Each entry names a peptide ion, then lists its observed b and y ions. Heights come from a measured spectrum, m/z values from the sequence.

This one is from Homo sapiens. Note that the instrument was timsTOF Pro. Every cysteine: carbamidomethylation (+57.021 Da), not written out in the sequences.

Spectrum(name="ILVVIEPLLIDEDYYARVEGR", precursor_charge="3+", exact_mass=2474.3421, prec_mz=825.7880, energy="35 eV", peak_list={227.175: (100, "b2"), 326.244: (51, "b3"), 425.312: (74, "b4"), 460.251: (30, "y4"), 507.262: (69, "y8(2+)"), 538.396: (50, "b5"), 564.775: (76, "y9(2+)"), 629.297: (73, "y10(2+)"), 667.439: (45, "b6"), 743.352: (63, "y12(2+)"), 764.492: (55, "b7"), 799.894: (54, "y13(2+)"), 850.453: (29, "y7"), 877.576: (14, "b8"), 904.963: (66, "y15(2+)"), 969.484: (49, "y16(2+)"), 990.660: (77, "b9"), 1013.516: (6, "y8"), 1026.026: (66, "y17(2+)"), 1075.560: (59, "y18(2+)"), 1125.094: (25, "y19(2+)"), 1128.543: (30, "y9"), 1181.636: (37, "y20(2+)")})

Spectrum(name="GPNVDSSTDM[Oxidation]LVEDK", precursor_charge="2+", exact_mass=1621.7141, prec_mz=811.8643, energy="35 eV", peak_list={368.193: (94, "b4"), 483.220: (62, "b5"), 758.332: (81, "b8"), 873.358: (100, "b9"), 966.445: (19, "y8"), 1053.477: (38, "y9")})

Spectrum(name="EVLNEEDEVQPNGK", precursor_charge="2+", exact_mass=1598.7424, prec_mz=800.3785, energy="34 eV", peak_list={229.118: (71, "b2"), 318.177: (72, "y3"), 342.202: (84, "b3"), 415.230: (100, "y4"), 456.245: (65, "b4"), 543.289: (74, "y5"), 585.288: (88, "b5"), 642.357: (74, "y6"), 714.330: (58, "b6"), 771.400: (73, "y7"), 829.357: (79, "b7"), 886.427: (62, "y8"), 958.400: (100, "b8"), 1015.469: (58, "y9"), 1057.468: (72, "b9"), 1144.512: (81, "y10"), 1185.527: (55, "b10"), 1258.555: (74, "y11"), 1371.639: (38, "y12")})

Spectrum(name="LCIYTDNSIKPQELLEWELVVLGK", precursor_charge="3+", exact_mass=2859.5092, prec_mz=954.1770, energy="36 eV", peak_list={274.122: (100, "b2"), 317.218: (64, "y3"), 387.206: (62, "b3"), 416.287: (50, "y4"), 515.355: (11, "y5"), 550.269: (48, "b4"), 628.439: (32, "y6"), 651.317: (25, "b5"), 757.482: (26, "y7"), 766.344: (60, "b6"), 781.880: (45, "b13(2+)"), 826.967: (42, "y14(2+)"), 838.422: (67, "b14(2+)"), 891.014: (92, "y15(2+)"), 894.964: (45, "b15(2+)"), 943.561: (43, "y8"), 959.485: (37, "b16(2+)"), 967.419: (31, "b8"), 1048.094: (38, "y18(2+)"), 1105.607: (56, "y19(2+)"), 1117.046: (32, "b18(2+)"), 1156.131: (60, "y20(2+)"), 1185.688: (11, "y10"), 1237.662: (31, "y21(2+)")})

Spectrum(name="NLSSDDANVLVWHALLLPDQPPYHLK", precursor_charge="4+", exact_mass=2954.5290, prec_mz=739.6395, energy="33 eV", peak_list={228.134: (61, "b2"), 315.166: (54, "b3"), 377.716: (17, "y6(2+)"), 547.785: (100, "y9(2+)"), 560.319: (30, "y4"), 604.327: (99, "y10(2+)"), 657.372: (51, "y5"), 754.425: (48, "y6"), 874.952: (61, "b16(2+)"), 882.483: (44, "y7"), 914.499: (45, "y15(2+)"), 997.510: (33, "y8"), 1094.563: (21, "y9"), 1127.131: (68, "y19(2+)"), 1162.649: (62, "y20(2+)"), 1207.647: (22, "y10"), 1320.731: (23, "y11"), 1348.677: (15, "b24(2+)")})

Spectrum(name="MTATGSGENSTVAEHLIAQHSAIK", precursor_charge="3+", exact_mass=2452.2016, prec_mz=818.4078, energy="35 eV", peak_list={233.095: (59, "b2"), 304.133: (52, "b3"), 405.180: (39, "b4"), 418.266: (45, "y4"), 462.202: (19, "b5"), 549.234: (100, "b6"), 555.325: (53, "y5"), 623.849: (32, "y11(2+)"), 659.367: (29, "y12(2+)"), 683.383: (45, "y6"), 735.298: (28, "b8"), 754.421: (60, "y7"), 759.425: (47, "y14(2+)"), 793.859: (69, "b16(2+)"), 802.941: (46, "y15(2+)"), 850.401: (32, "b17(2+)"), 859.963: (34, "y16(2+)"), 867.505: (10, "y8"), 952.995: (39, "y18(2+)"), 980.589: (31, "y9"), 996.511: (40, "y19(2+)"), 1025.022: (73, "y20(2+)"), 1075.545: (20, "y21(2+)"), 1111.064: (49, "y22(2+)"), 1117.648: (31, "y10"), 1161.588: (38, "y23(2+)"), 1246.690: (14, "y11")})

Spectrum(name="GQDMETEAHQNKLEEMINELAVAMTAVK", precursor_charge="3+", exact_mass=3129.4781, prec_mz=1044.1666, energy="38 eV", peak_list={549.307: (60, "y5"), 561.197: (79, "b5"), 620.344: (67, "y6"), 685.294: (93, "b12(2+)"), 719.412: (31, "y7"), 741.836: (56, "b13(2+)"), 790.449: (90, "y8"), 862.325: (71, "b8"), 870.878: (100, "b15(2+)"), 992.941: (87, "b17(2+)"), 1002.529: (66, "y18(2+)"), 1049.962: (71, "b18(2+)"), 1114.483: (71, "b19(2+)"), 1146.619: (46, "y11"), 1171.025: (54, "b20(2+)"), 1235.127: (40, "y22(2+)"), 1648.828: (8, "y15")})

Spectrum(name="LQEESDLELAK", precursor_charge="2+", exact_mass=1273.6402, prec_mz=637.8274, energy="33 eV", peak_list={218.150: (36, "y2"), 242.150: (74, "b2"), 331.234: (71, "y3"), 371.193: (100, "b3"), 460.277: (10, "y4"), 500.235: (43, "b4"), 573.361: (23, "y5"), 688.388: (60, "y6"), 702.294: (18, "b6"), 775.420: (46, "y7"), 904.462: (22, "y8"), 944.421: (30, "b8"), 1033.505: (51, "y9"), 1161.563: (23, "y10")})

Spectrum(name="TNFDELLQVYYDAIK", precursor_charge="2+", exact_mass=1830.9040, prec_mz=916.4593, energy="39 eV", peak_list={363.166: (74, "b3"), 446.261: (44, "y4"), 609.324: (100, "y5"), 720.320: (49, "b6"), 772.388: (73, "y6"), 833.404: (49, "b7"), 871.456: (32, "y7"), 999.515: (86, "y8"), 1060.531: (47, "b9"), 1572.722: (50, "b13")})